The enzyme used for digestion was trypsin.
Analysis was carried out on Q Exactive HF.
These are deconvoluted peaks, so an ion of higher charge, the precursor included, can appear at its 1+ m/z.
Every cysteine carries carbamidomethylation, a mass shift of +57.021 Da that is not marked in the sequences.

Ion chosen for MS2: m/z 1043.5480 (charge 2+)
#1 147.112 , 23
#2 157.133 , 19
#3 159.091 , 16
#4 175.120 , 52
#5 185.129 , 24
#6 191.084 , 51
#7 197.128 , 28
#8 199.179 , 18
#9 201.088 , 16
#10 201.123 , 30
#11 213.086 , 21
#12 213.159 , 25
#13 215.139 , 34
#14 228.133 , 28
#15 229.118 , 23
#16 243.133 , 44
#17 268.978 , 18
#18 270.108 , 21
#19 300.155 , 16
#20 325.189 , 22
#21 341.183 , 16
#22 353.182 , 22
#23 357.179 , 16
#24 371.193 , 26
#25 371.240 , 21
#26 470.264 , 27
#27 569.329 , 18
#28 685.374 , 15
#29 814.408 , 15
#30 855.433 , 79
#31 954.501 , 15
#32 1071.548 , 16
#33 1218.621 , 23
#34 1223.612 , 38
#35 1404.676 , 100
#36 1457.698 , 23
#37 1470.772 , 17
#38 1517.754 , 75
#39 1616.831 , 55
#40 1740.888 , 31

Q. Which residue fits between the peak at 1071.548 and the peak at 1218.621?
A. The distance between the peaks is 147.073, which fits the residue mass of phenylalanine (F), 147.068.

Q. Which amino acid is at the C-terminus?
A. That is arginine (R).

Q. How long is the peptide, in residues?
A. 20 residues in total.

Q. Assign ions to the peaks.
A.
- 175.120: y1
- 371.240: y3
- 685.374: y6
- 814.408: y7
- 1071.548: y10
- 1218.621: y11
- 1404.676: y13
- 1517.754: y14
- 1616.831: y15
- 243.133: b2
- 300.155: b3
- 371.193: b4
- 470.264: b5
- 569.329: b6
- 353.182: b4-H2O
- 215.139: a2
- 197.128: PV internal
- 213.159: VL internal
- 228.133: GAV internal
- 325.189: QPV internal

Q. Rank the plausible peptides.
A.
1) EIGAVVLGEFSGIEEGQPVR (98%)

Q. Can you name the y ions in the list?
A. y1, y3, y6, y7, y10, y11, y13, y14 and y15.